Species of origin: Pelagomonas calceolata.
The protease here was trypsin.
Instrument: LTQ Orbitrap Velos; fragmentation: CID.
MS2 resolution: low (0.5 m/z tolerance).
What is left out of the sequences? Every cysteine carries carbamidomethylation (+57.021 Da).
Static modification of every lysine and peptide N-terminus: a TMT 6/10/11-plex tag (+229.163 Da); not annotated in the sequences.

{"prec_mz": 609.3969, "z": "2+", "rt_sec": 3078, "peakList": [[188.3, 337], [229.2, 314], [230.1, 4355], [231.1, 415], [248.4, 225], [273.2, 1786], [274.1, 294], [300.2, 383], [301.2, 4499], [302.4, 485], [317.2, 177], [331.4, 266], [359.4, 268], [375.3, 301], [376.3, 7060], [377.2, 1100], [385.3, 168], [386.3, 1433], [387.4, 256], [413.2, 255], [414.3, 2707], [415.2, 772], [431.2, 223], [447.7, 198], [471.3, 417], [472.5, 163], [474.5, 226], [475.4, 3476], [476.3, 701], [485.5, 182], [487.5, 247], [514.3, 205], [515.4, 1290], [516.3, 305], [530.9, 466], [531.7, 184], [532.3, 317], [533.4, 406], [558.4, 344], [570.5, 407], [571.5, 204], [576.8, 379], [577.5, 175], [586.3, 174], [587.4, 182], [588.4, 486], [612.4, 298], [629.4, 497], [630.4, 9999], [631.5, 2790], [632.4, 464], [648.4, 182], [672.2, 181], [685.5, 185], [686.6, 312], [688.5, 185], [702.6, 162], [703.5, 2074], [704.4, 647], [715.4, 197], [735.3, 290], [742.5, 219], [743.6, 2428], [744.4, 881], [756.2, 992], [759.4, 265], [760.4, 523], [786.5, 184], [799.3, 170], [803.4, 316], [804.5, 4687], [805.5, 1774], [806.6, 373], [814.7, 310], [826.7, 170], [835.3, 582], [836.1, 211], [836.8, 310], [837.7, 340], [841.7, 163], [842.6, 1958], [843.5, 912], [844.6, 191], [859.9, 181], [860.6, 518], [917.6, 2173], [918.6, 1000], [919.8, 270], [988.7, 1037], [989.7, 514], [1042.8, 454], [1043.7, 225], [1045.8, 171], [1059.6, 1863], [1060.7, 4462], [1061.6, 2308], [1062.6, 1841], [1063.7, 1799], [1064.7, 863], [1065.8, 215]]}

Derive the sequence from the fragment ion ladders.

The precursor sits at m/z 609.3969 with charge 2+, so the neutral mass is 1216.779 Da.

y ions, from the C-terminus, starting at water plus a proton (19.018):
y1 376.3: +357.3 = K(+229.16)
y2 475.4: +99.1 = V
y3 588.4: +113.0 = L/I
y4 703.5: +115.1 = D
y5 804.5: +101.0 = T
y6 917.6: +113.1 = L/I
End of the y ladder to MH+: 300.2 = A with the terminal +229.16

b series | from N-terminus | start H+ (1.007):
b1 301.2: +300.2 = A with the terminal +229.16
b2 414.3: +113.1 = L/I
b3 515.4: +101.1 = T
b4 630.4: +115.0 = D
b5 743.6: +113.2 = L/I
b6 842.6: +99.0 = V
MH+ less water exceeds the last b ion by 357.2, corresponding to K(+229.16)

The peptide AITDIVK is the match, with a theoretical mass of 1216.780 Da. The steps do not tell L from I, so the letters chosen there are not shown by the ladders.

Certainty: very strong, 99%
Ions assigned:
376.3: y1
475.4: y2
588.4: y3
703.5: y4
804.5: y5
917.6: y6
301.2: b1
414.3: b2
515.4: b3
630.4: b4
743.6: b5
842.6: b6
612.4: b4-H2O
273.2: a1
386.3: a2
377.2: y1 13C
415.2: b2 13C
476.3: y2 13C
516.3: b3 13C
631.5: b4 13C
704.4: y4 13C
744.4: b5 13C
805.5: y5 13C
843.5: b6 13C
918.6: y6 13C